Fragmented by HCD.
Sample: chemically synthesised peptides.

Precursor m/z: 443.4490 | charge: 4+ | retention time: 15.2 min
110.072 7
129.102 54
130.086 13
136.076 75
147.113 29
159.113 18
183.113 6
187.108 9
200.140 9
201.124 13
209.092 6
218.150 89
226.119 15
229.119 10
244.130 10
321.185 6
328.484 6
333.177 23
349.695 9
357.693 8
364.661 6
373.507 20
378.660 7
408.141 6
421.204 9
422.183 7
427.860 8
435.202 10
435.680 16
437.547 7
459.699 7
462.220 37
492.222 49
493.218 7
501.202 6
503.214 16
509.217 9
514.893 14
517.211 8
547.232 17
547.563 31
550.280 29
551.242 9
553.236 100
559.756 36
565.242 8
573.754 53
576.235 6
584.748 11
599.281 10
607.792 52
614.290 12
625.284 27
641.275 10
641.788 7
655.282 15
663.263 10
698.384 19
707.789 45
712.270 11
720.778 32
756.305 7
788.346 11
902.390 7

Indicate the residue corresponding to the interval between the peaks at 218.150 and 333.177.
The distance between the peaks is 115.027, which fits the residue mass of aspartate (D), 115.027.

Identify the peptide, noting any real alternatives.
- LDKSC[Carbamidomethyl]QHNYYEDAK | 0.99

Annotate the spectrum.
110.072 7 imm(H)
129.102 54 y1-H2O
130.086 13 y1-NH3
136.076 75 imm(Y)
147.113 29 y1
159.113 18 ?
183.113 6 ?
187.108 9 ?
200.140 9 y2-H2O
201.124 13 a2
209.092 6 ?
218.150 89 y2
226.119 15 ?
229.119 10 b2
244.130 10 DK internal
321.185 6 ?
328.484 6 b8^3
333.177 23 y3
349.695 9 ?
357.693 8 ?
364.661 6 ?
373.507 20 ?
378.660 7 ?
408.141 6 YED internal
421.204 9 ?
422.183 7 ?
427.860 8 ?
435.202 10 b7^2
435.680 16 ?
437.547 7 ?
459.699 7 ?
462.220 37 y4
492.222 49 b8^2
493.218 7 ?
501.202 6 ?
503.214 16 ?
509.217 9 ?
514.893 14 y12^3
517.211 8 ?
547.232 17 ?
547.563 31 ?
550.280 29 ?
551.242 9 ?
553.236 100 y13^3
559.756 36 ?
565.242 8 b9-NH3^2
573.754 53 b9^2
576.235 6 ?
584.748 11 ?
599.281 10 ?
607.792 52 ?
614.290 12 ?
625.284 27 y5
641.275 10 ?
641.788 7 ?
655.282 15 b10^2
663.263 10 ?
698.384 19 ?
707.789 45 y11^2
712.270 11 ?
720.778 32 ?
756.305 7 ?
788.346 11 y6
902.390 7 y7

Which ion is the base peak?
Peak m/z 553.236 -> y13^3: the last 13 residues (DKSCQHNYYEDAK), charge 3+.

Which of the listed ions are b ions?
b2, b7, b8, b9 and b10.

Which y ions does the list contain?
y1, y2, y3, y4, y5, y6, y7, y11, y12 and y13.